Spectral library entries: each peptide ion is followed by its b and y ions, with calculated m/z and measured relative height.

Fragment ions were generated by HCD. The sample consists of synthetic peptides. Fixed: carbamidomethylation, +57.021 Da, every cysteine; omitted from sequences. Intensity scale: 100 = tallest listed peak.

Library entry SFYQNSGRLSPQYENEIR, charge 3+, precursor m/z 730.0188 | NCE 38
175.119 67 y1
235.108 44 b2
288.203 33 y2
398.171 11 b3
417.246 7 y3
476.230 11 y7++
524.757 8 y8++
526.230 4 b4
531.289 35 y4
660.331 26 y5
731.376 16 y12++
774.892 34 y13++
823.394 77 y6
831.913 100 y14++
895.943 56 y15++
940.427 6 b8
951.453 19 y7
977.474 68 y16++
1048.506 60 y8
1135.538 22 y9
1140.543 6 b10
1248.622 13 y10

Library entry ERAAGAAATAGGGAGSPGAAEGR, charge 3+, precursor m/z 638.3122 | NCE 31
175.119 2 y1
232.140 10 y2
286.151 2 b2
314.164 3 b7++
329.169 42 y7++
349.683 7 b8++
361.183 5 y3
372.685 4 y8++
400.206 14 b9++
428.225 2 b4
432.220 8 y4
435.725 4 b10++
436.715 1 y10++
464.236 12 b11++
465.225 2 y11++
485.247 3 b5
492.746 12 b12++
493.736 2 y12++
503.257 5 y5
521.257 18 b13++
522.247 4 y13++
556.284 9 b6
556.776 8 b14++
557.765 2 y14++
560.279 13 y6
585.286 4 b15++
627.321 18 b7
628.803 5 b16++
657.331 100 y7
698.358 30 b8
744.363 21 y8
799.406 18 b9
801.385 78 y9
870.443 19 b10
872.422 13 y10
927.464 11 b11
929.444 16 y11
984.486 10 b12
986.465 18 y12
1041.507 11 b13
1043.486 32 y13
1112.544 3 b14
1114.524 6 y14
1169.566 3 b15
1256.598 8 b16

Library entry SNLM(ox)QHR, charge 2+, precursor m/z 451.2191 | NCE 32
175.119 44 y1
202.082 100 b2
294.140 10 y4++
312.178 35 y2
315.166 19 b3
350.682 26 y5++
407.703 12 y6++
440.236 60 y3
462.202 4 b4
587.272 52 y4
700.356 36 y5

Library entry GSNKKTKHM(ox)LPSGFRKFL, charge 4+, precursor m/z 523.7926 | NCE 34
132.102 100 y1
145.061 18 b2
258.150 4 b5++
279.170 7 y2
372.722 9 b7++
427.748 8 y7++
441.251 18 b8++
450.245 24 y11+++
476.274 80 y8++
514.769 36 b9++
515.294 27 b5
526.626 8 y13+++
532.816 12 y9++
569.324 20 y14+++
571.311 25 b10++
605.333 16 b16+++
616.341 19 b6
619.837 7 b11++
654.356 26 b17+++
674.863 11 y11++
691.864 31 b13++
767.456 17 y6
789.435 8 y13++
854.488 29 y7
951.541 56 y8
1064.625 8 y9

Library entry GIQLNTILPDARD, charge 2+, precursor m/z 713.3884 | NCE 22
134.045 1 y1
171.113 6 b2
290.146 3 y2
299.171 43 b3
361.183 12 y3
412.255 16 b4
476.210 2 y4
526.298 9 b5
564.306 1 y10++
573.263 100 y5
627.346 13 b6
628.336 21 y11++
646.870 2 b12++
684.878 1 y12++
686.347 55 y6
740.430 15 b7
799.431 20 y7
853.514 20 b8
900.479 17 y8
950.567 1 b9
1014.521 23 y9
1065.594 1 b10
1127.605 14 y10
1136.631 1 b11
1255.664 1 y11

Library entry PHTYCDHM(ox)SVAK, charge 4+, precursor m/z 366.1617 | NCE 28
118.063 2 b2++
147.113 25 y1
159.113 2 y3++
218.150 38 y2
235.119 100 b2
250.119 2 b4++
304.454 3 b7+++
317.218 6 y3
336.167 20 b3
344.676 11 y6++
353.465 3 b8+++
402.189 19 y7++
404.250 9 y4
456.177 10 b7++
482.205 24 y8++
499.230 6 b4
529.695 9 b8++
551.286 5 y5
563.736 4 y9++
573.211 12 b9++
774.288 4 b6

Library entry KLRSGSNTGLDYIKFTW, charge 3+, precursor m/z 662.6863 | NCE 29
205.097 96 y1
242.186 13 b2
306.145 47 y2
372.212 9 b7++
398.287 5 b3
422.735 28 b8++
429.231 13 y6++
451.246 76 b9++
453.213 8 y3
507.788 61 b10++
543.287 3 y8++
565.302 100 b11++
581.308 57 y4
629.373 4 b6
646.833 41 b12++
694.392 40 y5
703.375 35 b13++
743.416 24 b7
767.423 20 b14++
840.957 32 b15++
844.464 9 b8
857.456 29 y6
872.936 6 y15++
891.481 46 b16++
901.485 49 b9
929.478 7 y16++
972.483 51 y7
1014.569 5 b10
1085.567 7 y8
1129.596 13 b11
1142.588 7 y9
1292.659 4 b12
1405.743 4 b13

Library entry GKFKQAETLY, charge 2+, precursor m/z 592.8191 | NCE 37
182.081 100 y1
186.124 49 b2
295.165 28 y2
333.192 24 b3
445.740 10 b8++
461.287 11 b4
502.282 4 b9++
589.346 12 b5
660.383 14 b6
789.425 19 b7
852.446 5 y7
890.473 35 b8
1003.557 7 b9

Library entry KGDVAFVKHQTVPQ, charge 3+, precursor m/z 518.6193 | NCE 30
147.076 22 y1
186.124 1 b2
244.129 100 y2
301.151 3 b3
343.198 1 y3
400.219 3 b4
471.256 4 b5
491.777 1 b9++
542.301 1 y9++
555.806 4 b10++
606.330 10 b11++
618.325 4 b6
655.864 43 b12++
704.391 1 b13++
713.378 1 y13++
717.393 6 b7
845.488 1 b8
982.547 1 b9
1110.605 1 b10

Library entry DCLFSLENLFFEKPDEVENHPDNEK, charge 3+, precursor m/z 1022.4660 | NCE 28
147.113 6 y1
276.065 100 b2
389.149 66 b3
390.198 7 y3
536.217 14 b4
602.278 35 y5
623.249 6 b5
711.810 13 y12++
736.333 3 b6
739.337 7 y6
775.858 11 y13++
840.379 4 y14++
853.380 7 y7
913.913 17 y15++
987.447 22 y16++
1043.990 5 y17++
1092.503 10 b9
1101.011 18 y18++
1165.532 28 y19++
1222.074 23 y20++
1265.590 75 y21++
1339.125 62 y22++
1422.613 25 y12
1679.751 4 y14

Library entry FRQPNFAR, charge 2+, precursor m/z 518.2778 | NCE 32
175.119 100 y1
304.177 10 b2
395.703 9 b6++
432.235 14 b3
604.320 40 y5
732.379 13 y6
790.399 14 b6
861.437 26 b7